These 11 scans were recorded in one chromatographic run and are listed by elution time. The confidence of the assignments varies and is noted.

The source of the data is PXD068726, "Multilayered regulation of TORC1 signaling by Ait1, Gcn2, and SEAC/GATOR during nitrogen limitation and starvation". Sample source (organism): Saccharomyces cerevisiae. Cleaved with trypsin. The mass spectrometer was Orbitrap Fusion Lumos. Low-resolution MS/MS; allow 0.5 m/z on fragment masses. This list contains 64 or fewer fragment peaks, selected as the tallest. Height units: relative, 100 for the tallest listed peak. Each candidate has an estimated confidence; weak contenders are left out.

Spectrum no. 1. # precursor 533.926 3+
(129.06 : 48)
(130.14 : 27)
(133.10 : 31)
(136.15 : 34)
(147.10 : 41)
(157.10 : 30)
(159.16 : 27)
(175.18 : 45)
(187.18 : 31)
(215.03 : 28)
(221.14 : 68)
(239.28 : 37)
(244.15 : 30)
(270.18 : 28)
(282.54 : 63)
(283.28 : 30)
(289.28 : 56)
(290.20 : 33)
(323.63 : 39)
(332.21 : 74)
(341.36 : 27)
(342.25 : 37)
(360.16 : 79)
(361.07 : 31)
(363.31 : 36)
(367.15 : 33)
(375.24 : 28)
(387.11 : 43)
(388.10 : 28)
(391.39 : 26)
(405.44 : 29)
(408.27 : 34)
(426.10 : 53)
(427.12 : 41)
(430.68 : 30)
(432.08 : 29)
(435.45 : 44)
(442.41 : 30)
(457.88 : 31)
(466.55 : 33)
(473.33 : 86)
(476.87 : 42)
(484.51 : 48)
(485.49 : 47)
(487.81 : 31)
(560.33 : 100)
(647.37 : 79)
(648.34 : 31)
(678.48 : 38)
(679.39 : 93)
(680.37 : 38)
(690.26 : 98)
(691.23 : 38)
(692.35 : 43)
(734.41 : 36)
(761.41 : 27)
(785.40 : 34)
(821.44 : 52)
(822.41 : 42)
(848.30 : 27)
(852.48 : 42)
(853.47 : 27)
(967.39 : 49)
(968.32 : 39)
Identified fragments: 175.18: y1+ +R, 289.28: y2+ +N, 360.16: y3+ +A, 473.33: y4+ +L, 560.33: y5+ +S, 647.37: y6+ +S, 734.41: y7+ +S, 821.44: y8+ +S, 270.18: b2+ +LR, 157.10: y1-H2O+, 342.25: y3-H2O+, 761.41: b7-H2O+, 341.36: b7-H3PO4++, 848.30: b8-H2O+, 648.34: y6+ 13C
Best match: LRSS[Phospho]PSASSSSLANR
Match confidence: likely, 75%
Could also be: LRS[Phospho]SPSASSSSLANR - long shot, 20%
Taxon: Saccharomyces cerevisiae

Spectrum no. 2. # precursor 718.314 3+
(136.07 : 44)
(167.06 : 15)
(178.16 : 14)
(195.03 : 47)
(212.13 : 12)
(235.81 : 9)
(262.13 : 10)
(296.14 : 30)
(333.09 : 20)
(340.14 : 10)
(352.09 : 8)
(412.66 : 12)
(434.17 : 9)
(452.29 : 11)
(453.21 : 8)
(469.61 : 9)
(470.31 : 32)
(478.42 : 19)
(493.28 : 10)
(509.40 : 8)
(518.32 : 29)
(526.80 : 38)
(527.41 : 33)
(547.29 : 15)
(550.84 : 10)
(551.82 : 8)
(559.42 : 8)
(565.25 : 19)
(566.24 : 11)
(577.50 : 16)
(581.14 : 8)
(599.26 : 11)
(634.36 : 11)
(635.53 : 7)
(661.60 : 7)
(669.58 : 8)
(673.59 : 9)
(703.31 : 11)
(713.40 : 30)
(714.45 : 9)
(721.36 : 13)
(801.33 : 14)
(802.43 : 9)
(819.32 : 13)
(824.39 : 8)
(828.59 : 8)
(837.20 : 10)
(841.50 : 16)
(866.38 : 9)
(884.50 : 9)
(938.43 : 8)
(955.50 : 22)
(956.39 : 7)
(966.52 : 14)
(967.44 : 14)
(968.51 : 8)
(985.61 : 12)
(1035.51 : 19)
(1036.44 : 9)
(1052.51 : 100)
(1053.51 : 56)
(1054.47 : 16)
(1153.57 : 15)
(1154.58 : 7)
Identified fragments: 262.13: y2+ +SR, 333.09: y3+ +A, 470.31: y4+ +H, 235.81: y4++, 599.26: y5+ +E, 713.40: y6+ +N, 841.50: y7+ +Q, 955.50: y8+ +N, 478.42: y8++, 1052.51: y9+ +P, 526.80: y9++, 1153.57: y10+ +T, 577.50: y10++, 195.03: b2+ +GH, 296.14: b3+ +T, 824.39: y7-NH3+, 938.43: y8-NH3+, 1035.51: y9-NH3+, 565.25: b6-H3PO4+, 819.32: b8-H2O+, 550.84: b11-H3PO4++, 167.06: a2+ or y3++, 452.29: y4-H2O+ or b5-H3PO4+, 837.20: b8+ or y15-H3PO4++, 136.07: imm(Y), 714.45: y6+ 13C, 956.39: y8+ 13C, 1036.44: y9-NH3+ 13C, 1053.51: y9+ 13C, 1154.58: y10+ 13C
Best match: GHTSS[Phospho]ISSYTPNQNEHASR
Match confidence: toss-up, 40%
Could also be: GHTS[Phospho]SISSYTPNQNEHASR - toss-up, 40%; GHTSSIS[Phospho]SYTPNQNEHASR - long shot, 5%; GHTSSISS[Phospho]YTPNQNEHASR - long shot, 5%
Taxon: Saccharomyces cerevisiae

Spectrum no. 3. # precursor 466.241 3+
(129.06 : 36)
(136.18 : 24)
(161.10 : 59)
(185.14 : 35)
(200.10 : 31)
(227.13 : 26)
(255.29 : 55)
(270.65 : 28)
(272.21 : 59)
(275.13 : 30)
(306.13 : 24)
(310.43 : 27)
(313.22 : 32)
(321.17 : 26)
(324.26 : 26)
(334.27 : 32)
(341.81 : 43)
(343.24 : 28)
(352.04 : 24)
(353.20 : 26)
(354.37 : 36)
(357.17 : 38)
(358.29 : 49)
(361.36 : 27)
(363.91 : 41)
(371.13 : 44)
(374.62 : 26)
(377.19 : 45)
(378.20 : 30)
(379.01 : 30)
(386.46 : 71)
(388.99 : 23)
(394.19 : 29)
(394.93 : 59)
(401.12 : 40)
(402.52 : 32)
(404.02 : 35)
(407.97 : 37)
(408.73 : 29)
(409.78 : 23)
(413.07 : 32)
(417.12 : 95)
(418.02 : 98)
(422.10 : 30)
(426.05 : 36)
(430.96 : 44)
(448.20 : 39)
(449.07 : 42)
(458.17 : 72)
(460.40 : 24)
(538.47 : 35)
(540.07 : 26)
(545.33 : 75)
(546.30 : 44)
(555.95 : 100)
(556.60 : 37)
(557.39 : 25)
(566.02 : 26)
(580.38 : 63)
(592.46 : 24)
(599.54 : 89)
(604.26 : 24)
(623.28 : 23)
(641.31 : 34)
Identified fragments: 272.21: y2+ +PR, 371.13: y3+ +V, 545.33: y5+ +SS, 413.07: y7++ +S[Phospho]L, 353.20: y3-H2O+, 161.10: a2+, 458.17: y4+ or b4+, 460.40: parent-H2O+++
Best match: TSLRNS[Phospho]LSSVPR
Match confidence: likely, 65%
Could also be: TS[Phospho]LRNSLSSVPR - long shot, 20%; T[Phospho]SLRNSLSSVPR - long shot, 5%
Taxon: Saccharomyces cerevisiae

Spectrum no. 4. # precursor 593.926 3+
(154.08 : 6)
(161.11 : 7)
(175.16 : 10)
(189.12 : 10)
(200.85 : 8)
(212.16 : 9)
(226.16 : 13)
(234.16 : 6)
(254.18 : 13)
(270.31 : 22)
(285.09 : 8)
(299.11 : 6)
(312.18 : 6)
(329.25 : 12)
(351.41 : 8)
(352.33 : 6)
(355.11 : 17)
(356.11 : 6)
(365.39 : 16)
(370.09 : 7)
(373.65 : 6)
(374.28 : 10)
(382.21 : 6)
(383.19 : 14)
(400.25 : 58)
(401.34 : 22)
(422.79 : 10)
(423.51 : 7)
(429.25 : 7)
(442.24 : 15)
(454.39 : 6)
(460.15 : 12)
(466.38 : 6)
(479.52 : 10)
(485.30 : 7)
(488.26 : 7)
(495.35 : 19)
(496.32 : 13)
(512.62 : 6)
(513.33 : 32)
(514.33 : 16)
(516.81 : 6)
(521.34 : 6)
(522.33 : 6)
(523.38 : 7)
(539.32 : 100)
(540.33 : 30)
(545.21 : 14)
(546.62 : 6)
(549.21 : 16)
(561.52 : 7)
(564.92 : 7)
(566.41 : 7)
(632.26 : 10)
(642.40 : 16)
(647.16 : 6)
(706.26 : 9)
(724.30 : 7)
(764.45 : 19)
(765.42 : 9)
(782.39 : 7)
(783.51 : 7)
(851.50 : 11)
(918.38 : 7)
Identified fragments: 175.16: y1+ +R, 329.25: y3+ +GP, 442.24: y4+ +L, 539.32: y5+ +P, 270.31: y5++, 764.45: y7+ +PQ, 545.21: y10++ +SGT[Phospho], 189.12: b2+ +ST, 370.09: b3+ +T[Phospho], 254.18: y2-H2O+, 312.18: y3-NH3+, 521.34: y5-H2O+, 522.33: y5-NH3+, 918.38: b9-H3PO4+, 460.15: b9-H3PO4++, 161.11: a2+, 706.26: y13++ or b14-H3PO4++, 540.33: y5+ 13C, 765.42: y7+ 13C
Best match: STT[Phospho]PSHSGT[Phospho]PQPLGPR
Match confidence: toss-up, 60%
Could also be: STT[Phospho]PSHS[Phospho]GTPQPLGPR - long shot, 20%; STTPS[Phospho]HSGT[Phospho]PQPLGPR - long shot, 5%
Taxon: Saccharomyces cerevisiae

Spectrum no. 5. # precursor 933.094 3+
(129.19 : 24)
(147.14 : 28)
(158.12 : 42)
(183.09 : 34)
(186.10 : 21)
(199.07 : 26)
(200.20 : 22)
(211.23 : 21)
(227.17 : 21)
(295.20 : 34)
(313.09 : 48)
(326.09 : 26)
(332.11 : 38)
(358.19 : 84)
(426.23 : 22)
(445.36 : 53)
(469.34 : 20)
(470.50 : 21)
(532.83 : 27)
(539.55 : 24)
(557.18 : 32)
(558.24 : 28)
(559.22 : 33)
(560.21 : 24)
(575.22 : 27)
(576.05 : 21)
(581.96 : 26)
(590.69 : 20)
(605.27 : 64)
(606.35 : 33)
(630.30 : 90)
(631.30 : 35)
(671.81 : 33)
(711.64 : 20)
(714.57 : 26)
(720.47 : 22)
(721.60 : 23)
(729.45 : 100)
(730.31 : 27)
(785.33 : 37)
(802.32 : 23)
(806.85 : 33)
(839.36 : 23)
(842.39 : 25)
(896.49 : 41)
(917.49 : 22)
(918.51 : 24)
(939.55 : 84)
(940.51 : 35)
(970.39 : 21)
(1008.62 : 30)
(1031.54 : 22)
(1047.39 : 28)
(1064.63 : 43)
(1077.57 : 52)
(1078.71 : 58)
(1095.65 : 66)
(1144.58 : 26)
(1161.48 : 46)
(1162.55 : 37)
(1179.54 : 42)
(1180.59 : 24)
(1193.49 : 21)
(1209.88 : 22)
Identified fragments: 147.14: y1+ +K, 358.19: y3+ +PN, 445.36: y4+ +S, 559.22: y5+ +N, 630.30: y6+ +A, 729.45: y7+ +V, 842.39: y8+ +I, 939.55: y9+ +P, 470.50: y9++, 1193.49: y11+ +SS[Phospho], 575.22: b5+, 469.34: b9++, 1179.54: b12+ +AGN, 129.19: y1-H2O+, 1008.62: y10-H3PO4+, 1095.65: y11-H3PO4+, 227.17: b2-H2O+, 557.18: b5-H2O+, 1047.39: b11-H2O+, 1161.48: b12-H2O+, 332.11: a3+, 631.30: y6+ 13C, 730.31: y7+ 13C, 940.51: y9+ 13C, 1180.59: b12+ 13C
Best match: EDDNTPAGHAGNPTNISS[Phospho]PIVANSPNK
Match confidence: very likely, 85%
Could also be: EDDNTPAGHAGNPTNIS[Phospho]SPIVANSPNK - long shot, 15%
Cleavages seen: 12 of 26
Taxon: Saccharomyces cerevisiae

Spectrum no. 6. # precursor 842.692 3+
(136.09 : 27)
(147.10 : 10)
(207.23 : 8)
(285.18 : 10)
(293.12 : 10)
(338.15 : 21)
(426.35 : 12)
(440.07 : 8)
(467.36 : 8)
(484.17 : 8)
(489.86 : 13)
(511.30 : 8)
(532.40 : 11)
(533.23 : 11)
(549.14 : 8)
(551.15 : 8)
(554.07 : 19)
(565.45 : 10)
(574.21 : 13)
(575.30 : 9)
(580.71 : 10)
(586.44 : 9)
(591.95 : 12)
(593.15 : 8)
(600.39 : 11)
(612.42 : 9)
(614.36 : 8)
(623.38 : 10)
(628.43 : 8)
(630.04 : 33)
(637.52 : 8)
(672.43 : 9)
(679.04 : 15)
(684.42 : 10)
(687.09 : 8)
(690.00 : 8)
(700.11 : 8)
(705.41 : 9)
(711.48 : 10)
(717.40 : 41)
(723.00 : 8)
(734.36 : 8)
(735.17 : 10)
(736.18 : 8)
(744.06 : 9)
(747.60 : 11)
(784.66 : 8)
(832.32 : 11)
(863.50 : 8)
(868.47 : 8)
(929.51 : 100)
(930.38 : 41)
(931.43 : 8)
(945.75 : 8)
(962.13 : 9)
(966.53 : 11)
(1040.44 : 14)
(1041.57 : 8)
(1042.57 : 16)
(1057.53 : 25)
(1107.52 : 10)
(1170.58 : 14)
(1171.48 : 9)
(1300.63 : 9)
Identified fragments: 338.15: y2+ +YR, 467.36: y3+ +E, 554.07: y4+ +S, 717.40: y5+ +Y, 832.32: y6+ +D, 929.51: y7+ +P, 1057.53: y8+ +Q, 1170.58: y9+ +I, 285.18: b2+ +KR, 614.36: b9++, 679.04: b10++ +E, 735.17: b11++ +I, 784.66: b18+++, 1040.44: y8-NH3+, 723.00: y11-H2O++, 684.42: b5-H3PO4+, 966.53: b8-H3PO4+, 565.45: b9-H3PO4++, 630.04: b10-H3PO4++, 136.09: imm(Y), 930.38: y7+ 13C, 1041.57: y8-NH3+ 13C, 1171.48: y9+ 13C
Best match: KRS[Phospho]YS[Phospho]PNAYEIQPDYSEYR
Match confidence: toss-up, 50%
Could also be: KRSY[Phospho]S[Phospho]PNAYEIQPDYSEYR - long shot, 35%; KRS[Phospho]Y[Phospho]SPNAYEIQPDYSEYR - long shot, 10%
Taxon: Saccharomyces cerevisiae

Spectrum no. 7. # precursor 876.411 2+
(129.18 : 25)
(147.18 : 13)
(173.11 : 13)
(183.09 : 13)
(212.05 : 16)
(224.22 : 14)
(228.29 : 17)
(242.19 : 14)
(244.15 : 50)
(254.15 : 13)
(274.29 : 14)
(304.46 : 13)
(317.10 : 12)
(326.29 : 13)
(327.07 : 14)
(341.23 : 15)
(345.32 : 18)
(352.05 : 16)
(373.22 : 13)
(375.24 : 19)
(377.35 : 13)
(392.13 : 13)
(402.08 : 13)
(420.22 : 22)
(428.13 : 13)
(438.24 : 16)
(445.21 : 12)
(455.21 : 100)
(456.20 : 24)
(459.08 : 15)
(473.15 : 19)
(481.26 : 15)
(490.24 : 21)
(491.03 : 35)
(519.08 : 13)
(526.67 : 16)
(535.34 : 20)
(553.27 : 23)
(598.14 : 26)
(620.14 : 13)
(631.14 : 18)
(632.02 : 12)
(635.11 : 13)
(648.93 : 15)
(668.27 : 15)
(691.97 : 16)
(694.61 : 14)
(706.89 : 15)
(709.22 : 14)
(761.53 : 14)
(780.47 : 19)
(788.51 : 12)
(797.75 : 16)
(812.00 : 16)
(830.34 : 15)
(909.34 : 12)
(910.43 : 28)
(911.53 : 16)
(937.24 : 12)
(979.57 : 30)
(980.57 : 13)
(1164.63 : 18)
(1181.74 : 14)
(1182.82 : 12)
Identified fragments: 147.18: y1+ +K, 244.15: y2+ +P, 455.21: y4+ +PN, 910.43: y9+, 1164.63: y11+ +SS[Phospho], 420.22: b5+, 491.03: b6+ +A, 438.24: y4-NH3+, 979.57: y10-H3PO4+, 402.08: b5-H2O+, 473.15: b6-H2O+, 392.13: a5+, 129.18: b2+ or y1-H2O+, 456.20: y4+ 13C, 911.53: y9+ 13C, 980.57: y10-H3PO4+ 13C
Best match: AGSFGAPSS[Phospho]PTSGIPNPK
Match confidence: likely, 75%
Could also be: AGSFGAPSSPTS[Phospho]GIPNPK - long shot, 5%; AGS[Phospho]FGAPSSPTSGIPNPK - long shot, 5%; AGSFGAPS[Phospho]SPTSGIPNPK - long shot, 5%
Taxon: Saccharomyces cerevisiae

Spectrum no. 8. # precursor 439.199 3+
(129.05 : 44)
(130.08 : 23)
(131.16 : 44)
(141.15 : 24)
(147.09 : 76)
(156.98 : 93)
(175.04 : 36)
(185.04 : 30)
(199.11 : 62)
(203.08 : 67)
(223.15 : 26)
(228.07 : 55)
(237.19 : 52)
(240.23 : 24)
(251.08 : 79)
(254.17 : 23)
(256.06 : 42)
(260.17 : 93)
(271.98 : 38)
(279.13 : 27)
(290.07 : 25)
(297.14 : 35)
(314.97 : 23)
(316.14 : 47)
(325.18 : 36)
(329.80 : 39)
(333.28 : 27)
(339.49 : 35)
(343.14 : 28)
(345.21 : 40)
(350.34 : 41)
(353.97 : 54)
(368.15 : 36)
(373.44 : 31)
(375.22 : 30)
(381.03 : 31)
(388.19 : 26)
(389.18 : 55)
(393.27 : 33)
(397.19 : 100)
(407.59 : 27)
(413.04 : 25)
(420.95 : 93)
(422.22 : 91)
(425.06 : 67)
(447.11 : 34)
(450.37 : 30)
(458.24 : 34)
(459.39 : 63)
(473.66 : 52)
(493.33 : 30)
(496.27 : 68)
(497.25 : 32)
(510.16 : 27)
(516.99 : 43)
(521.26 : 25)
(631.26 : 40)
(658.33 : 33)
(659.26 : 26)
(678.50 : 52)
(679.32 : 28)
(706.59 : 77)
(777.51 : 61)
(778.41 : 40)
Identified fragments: 147.09: y1+ +K, 260.17: y2+ +L, 397.19: y3+ +H, 496.27: y4+ +V, 473.66: y8++, 353.97: b6++, 185.04: b2-H3PO4+, 343.14: b4-H3PO4+, 413.04: a4+
Best match: S[Phospho]DSAVS[Phospho]IVHLK
Match confidence: likely, 70%
Could also be: SDS[Phospho]AVS[Phospho]IVHLK - long shot, 20%; S[Phospho]DS[Phospho]AVSIVHLK - long shot, 5%
Taxon: Saccharomyces cerevisiae

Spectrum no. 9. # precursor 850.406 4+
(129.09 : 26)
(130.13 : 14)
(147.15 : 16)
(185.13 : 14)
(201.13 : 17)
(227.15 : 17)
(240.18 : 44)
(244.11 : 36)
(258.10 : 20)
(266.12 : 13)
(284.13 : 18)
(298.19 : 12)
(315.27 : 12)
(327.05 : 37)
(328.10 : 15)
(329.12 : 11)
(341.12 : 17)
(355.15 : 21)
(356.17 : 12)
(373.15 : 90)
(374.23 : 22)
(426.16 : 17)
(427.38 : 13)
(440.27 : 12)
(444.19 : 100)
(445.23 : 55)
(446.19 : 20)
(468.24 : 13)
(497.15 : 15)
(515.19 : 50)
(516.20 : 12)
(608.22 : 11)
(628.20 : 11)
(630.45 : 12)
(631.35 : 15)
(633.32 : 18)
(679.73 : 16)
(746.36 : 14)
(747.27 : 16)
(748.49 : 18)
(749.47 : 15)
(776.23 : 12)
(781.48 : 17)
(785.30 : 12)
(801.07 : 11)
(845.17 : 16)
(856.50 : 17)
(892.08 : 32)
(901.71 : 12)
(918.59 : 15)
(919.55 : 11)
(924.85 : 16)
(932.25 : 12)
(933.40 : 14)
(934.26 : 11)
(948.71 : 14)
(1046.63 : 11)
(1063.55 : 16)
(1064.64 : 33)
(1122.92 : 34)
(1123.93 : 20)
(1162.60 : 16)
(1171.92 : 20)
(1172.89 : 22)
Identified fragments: 147.15: y1+ +K, 445.23: y4+ +PSN, 633.32: y6+ +ST, 746.36: y7+ +L, 1122.92: y21++, 258.10: b2+ +[Acetyl]-SQ, 373.15: b3+ +D, 444.19: b4+ +A, 515.19: b5+ +A, 628.20: b6+ +I, 1046.63: b20++, 129.09: y1-H2O+, 244.11: y2-NH3+, 1064.64: y20-H2O++, 240.18: b2-H2O+, 355.15: b3-H2O+, 426.16: b4-H2O+, 497.15: b5-H2O+, 374.23: b3+ 13C, 446.19: y4+ 13C, 516.20: b5+ 13C
Best match: [Acetyl]-SQDAAIAEQTPVEHLSAVDSAS[Phospho]HSVLSTPSNK
Match confidence: long shot, 35%
Could also be: [Acetyl]-SQDAAIAEQTPVEHLSAVDS[Phospho]ASHSVLSTPSNK - long shot, 25%; [Acetyl]-SQDAAIAEQTPVEHLS[Phospho]AVDSASHSVLSTPSNK - long shot, 15%; [Acetyl]-SQDAAIAEQT[Phospho]PVEHLSAVDSASHSVLSTPSNK - long shot, 10%

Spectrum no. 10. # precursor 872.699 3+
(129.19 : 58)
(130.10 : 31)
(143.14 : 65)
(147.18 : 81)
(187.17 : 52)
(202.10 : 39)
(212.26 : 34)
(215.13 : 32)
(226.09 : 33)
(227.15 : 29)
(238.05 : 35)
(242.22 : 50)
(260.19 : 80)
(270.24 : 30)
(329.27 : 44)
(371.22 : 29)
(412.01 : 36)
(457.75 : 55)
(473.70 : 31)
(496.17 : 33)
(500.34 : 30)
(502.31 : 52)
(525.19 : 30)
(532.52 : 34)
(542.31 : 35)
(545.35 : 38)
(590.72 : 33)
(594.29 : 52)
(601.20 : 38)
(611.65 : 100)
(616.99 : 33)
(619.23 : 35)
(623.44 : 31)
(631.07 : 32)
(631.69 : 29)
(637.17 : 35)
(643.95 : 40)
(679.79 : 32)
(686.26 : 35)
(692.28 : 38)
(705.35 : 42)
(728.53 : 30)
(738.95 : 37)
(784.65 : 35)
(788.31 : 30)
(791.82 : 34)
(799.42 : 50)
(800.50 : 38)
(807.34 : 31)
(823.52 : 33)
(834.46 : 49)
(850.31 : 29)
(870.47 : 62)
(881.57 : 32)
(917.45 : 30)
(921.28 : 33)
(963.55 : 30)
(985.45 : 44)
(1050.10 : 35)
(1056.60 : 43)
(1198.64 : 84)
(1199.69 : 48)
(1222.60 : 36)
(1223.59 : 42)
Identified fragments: 147.18: y1+ +K, 260.19: y2+ +I, 545.35: y5+ +SPT, 788.31: y7+ +EN, 917.45: y8+ +E, 799.42: y13++, 542.31: b5+, 850.31: b14++, 242.22: y2-H2O+, 202.10: a2+
Best match: QTAQLSNEFC[Carbamidomethyl]S[Phospho]SS[Phospho]VEENSPTIK
Match confidence: long shot, 25%
Could also be: QTAQLSNEFC[Carbamidomethyl]SS[Phospho]S[Phospho]VEENSPTIK - long shot, 25%; QTAQLSNEFC[Carbamidomethyl]S[Phospho]S[Phospho]SVEENSPTIK - long shot, 20%; QTAQLS[Phospho]NEFC[Carbamidomethyl]SSS[Phospho]VEENSPTIK - long shot, 5%

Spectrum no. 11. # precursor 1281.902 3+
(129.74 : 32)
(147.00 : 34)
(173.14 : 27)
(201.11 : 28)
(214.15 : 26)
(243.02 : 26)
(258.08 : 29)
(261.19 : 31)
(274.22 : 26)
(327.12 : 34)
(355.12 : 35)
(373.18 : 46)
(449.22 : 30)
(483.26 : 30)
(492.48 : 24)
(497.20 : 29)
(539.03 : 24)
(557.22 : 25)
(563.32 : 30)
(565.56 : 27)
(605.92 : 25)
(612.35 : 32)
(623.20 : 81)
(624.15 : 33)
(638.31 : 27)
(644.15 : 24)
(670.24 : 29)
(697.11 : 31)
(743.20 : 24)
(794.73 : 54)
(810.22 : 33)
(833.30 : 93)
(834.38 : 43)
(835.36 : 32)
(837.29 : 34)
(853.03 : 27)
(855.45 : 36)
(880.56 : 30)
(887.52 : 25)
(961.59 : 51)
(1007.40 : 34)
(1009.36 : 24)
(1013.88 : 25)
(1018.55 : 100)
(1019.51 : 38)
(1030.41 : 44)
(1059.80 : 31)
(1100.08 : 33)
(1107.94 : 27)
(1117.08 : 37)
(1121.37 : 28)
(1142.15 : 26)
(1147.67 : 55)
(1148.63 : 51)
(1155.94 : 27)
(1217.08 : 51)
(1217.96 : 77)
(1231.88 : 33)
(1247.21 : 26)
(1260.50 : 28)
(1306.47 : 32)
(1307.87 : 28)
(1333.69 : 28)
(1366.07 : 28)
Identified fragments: 147.00: y1+ +K, 261.19: y2+ +N, 449.22: y4+ +TS, 623.20: y6+ +SS, 833.30: y8+ +PI, 961.59: y10+ +GA, 1018.55: y11+ +G, 1147.67: y12+ +E, 1260.50: y13+ +L, 1059.80: y20++, 1117.08: y21++ +D, 1217.08: y23++ +AE, 201.11: b2+ +TV, 855.45: b7+, 887.52: y9-NH3+, 837.29: b7-H2O+, 173.14: a2+, 624.15: y6+ 13C, 834.38: y8+ 13C, 1019.51: y11+ 13C
Best match: TVS[Phospho]WADDLESGLGAEDDLEQDEQLEGGAPISSTSNK
Match confidence: likely, 80%
Could also be: T[Phospho]VSWADDLESGLGAEDDLEQDEQLEGGAPISSTSNK - long shot, 5%
Taxon: Saccharomyces cerevisiae